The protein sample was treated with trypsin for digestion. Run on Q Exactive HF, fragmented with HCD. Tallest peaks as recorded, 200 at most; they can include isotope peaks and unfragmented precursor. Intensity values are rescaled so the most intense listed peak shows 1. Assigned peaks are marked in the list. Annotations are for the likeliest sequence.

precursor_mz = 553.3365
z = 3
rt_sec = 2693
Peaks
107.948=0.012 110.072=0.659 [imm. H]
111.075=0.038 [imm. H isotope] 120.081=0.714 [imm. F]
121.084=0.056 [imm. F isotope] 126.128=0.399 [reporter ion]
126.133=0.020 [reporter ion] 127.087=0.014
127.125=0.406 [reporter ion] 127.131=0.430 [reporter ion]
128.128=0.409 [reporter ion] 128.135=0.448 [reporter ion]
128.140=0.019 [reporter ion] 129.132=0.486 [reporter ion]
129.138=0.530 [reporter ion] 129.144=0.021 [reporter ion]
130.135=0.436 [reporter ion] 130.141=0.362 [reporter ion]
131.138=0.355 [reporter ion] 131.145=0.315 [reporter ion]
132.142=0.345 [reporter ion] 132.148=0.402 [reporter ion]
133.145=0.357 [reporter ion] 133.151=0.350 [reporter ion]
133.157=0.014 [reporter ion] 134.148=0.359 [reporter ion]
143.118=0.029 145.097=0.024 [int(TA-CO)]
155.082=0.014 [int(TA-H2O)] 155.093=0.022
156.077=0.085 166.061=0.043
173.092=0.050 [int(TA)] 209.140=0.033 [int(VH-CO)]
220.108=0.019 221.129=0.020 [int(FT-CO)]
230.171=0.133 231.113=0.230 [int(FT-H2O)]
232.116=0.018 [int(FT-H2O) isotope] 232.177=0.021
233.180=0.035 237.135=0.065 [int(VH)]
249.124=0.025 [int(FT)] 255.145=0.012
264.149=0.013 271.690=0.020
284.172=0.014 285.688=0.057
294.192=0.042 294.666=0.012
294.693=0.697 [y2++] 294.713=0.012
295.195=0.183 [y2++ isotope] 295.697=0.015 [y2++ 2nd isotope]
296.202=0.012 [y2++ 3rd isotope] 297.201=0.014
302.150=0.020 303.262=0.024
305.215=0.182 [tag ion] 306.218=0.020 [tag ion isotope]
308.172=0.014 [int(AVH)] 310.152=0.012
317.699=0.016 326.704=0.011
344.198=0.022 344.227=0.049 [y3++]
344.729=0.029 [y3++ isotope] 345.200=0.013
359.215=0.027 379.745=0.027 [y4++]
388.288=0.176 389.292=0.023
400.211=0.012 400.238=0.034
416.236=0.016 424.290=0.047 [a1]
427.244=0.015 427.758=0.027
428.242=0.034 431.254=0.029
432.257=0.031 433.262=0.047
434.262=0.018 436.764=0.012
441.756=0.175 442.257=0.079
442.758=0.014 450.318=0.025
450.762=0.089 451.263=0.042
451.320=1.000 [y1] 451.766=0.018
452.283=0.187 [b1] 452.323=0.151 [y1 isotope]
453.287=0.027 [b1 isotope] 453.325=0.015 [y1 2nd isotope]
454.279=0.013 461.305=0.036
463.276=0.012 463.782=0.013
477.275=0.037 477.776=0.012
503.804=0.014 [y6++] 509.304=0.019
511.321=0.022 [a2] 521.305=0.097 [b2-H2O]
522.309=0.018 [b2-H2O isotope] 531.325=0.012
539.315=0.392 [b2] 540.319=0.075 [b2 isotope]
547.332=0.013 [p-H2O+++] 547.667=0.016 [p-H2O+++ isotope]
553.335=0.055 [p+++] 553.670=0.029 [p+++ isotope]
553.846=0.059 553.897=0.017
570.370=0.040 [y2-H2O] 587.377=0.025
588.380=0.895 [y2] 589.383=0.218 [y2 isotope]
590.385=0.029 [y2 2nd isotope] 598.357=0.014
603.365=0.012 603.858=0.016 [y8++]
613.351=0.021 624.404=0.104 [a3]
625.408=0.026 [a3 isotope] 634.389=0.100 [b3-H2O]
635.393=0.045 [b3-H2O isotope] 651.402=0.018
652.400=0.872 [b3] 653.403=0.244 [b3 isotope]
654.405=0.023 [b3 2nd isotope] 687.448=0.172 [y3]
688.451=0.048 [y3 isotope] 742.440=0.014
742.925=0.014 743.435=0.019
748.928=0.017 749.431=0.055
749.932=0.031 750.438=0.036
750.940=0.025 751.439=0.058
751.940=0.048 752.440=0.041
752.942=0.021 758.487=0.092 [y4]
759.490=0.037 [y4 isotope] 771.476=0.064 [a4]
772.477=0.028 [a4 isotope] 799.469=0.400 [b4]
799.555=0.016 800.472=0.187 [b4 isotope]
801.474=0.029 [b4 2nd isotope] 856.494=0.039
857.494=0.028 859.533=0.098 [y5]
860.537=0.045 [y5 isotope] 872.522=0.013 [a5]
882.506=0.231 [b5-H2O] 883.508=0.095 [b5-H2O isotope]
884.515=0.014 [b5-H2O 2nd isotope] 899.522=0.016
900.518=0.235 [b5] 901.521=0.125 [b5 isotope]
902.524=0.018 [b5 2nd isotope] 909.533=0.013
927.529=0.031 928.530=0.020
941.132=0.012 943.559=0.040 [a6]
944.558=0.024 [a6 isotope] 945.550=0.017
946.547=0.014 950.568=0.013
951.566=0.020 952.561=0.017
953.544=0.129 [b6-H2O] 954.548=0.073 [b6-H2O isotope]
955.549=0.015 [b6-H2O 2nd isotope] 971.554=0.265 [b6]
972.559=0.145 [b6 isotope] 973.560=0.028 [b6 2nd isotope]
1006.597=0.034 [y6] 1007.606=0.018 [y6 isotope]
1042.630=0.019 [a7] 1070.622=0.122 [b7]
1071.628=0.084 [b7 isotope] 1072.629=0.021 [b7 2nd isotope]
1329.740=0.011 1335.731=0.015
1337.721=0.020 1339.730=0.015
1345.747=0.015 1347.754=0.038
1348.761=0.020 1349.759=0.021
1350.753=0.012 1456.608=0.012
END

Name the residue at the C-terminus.
Lysine [K].

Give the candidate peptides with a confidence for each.
1) [+304.2071]-FSLFTAVHK[+304.2071] (0.99)

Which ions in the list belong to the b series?
b1, b2, b3, b4, b5, b6 and b7.